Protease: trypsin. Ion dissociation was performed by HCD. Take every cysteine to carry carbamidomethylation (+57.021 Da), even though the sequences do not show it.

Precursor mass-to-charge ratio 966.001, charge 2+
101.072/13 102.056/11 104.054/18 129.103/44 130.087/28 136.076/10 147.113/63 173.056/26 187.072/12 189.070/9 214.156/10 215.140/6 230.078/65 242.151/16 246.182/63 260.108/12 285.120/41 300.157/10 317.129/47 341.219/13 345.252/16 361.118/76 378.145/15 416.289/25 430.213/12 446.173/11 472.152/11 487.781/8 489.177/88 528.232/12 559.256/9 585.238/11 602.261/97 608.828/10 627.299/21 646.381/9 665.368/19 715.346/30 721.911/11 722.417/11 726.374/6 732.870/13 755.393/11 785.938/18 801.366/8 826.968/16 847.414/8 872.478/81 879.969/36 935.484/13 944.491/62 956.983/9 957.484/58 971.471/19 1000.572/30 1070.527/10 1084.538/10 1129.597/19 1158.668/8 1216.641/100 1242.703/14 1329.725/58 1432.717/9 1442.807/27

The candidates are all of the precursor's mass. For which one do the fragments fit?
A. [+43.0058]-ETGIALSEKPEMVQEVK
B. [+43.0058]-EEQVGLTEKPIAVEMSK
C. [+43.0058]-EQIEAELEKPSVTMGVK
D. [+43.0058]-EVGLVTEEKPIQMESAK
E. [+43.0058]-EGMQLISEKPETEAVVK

E.

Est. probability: 99%
Identified fragments:
1216.641: y(11)
602.261: b(5)
489.177: b(4)
872.478: y(8)
361.118: b(3)
230.078: b(2)
147.113: y(1)
246.182: y(2)
957.484: p-NH3++
1329.725: y(12)
317.129: int. GMQ
129.103: y(1)-H2O
879.969: y(16)++
715.346: b(6)
1000.572: y(9)
130.087: y(1)-NH3
1442.807: y(13)
173.056: b(1)
416.289: y(4)
627.299: int. PETEAV
1129.597: y(10)
665.368: y(12)++
785.938: y(14)++
104.054: Imm-M
345.252: y(3)
242.151: int. QL
101.072: Imm-Q
528.232: int. PETEA
260.108: int. MQ
430.213: int. GMQL
585.238: b(5)-NH3
102.056: Imm-E
722.417: y(13)++ 13C
472.152: b(4)-NH3
721.911: y(13)++
608.828: y(11)++
214.156: int. QL-CO
300.157: int. EAV
189.070: int. GM
956.983: p-H2O++
646.381: y(6)